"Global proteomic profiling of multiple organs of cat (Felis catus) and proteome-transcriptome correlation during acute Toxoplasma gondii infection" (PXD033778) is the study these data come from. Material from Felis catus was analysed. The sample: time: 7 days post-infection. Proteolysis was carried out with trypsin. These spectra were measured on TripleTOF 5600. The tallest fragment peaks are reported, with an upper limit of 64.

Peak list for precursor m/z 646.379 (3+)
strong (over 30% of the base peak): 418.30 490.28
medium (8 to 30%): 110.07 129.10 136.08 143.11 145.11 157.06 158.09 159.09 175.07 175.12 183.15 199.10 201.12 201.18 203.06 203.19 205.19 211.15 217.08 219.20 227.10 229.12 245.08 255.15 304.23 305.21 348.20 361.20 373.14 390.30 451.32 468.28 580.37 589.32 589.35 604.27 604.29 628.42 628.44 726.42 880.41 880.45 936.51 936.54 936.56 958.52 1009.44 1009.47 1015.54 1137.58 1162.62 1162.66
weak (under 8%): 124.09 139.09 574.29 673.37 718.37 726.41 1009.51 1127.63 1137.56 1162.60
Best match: [iTRAQ8plex]-LPLFPEPLHVFAPR
Posterior probability: 99%
Formula: C88[13C]7H145N22[15N]O20; Share of listed intensity explained: 33%; Cleavages seen: 8 of 13; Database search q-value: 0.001; Source protein: DNA (cytosine-5)-methyltransferase (DNMT1, A0ABI8ASC1); Protein positions: 1418-1431; Measured neutral mass: 1936.115 Da; Order not fixed by the main ion series: P2-L3, P5-E6, P7-L8, F11-P13
Fragment annotation: 110.07: Imm-H; 175.12: y1; 255.15: y2-NH3; 305.21: tag ion; 348.20: int(PLH); 390.30: a1; 418.30: b1; 490.28: y4; 589.35: y5; 628.44: b3; 673.37: int(PEPLHV); 726.41: y6; 936.54: y8; 1162.62: y10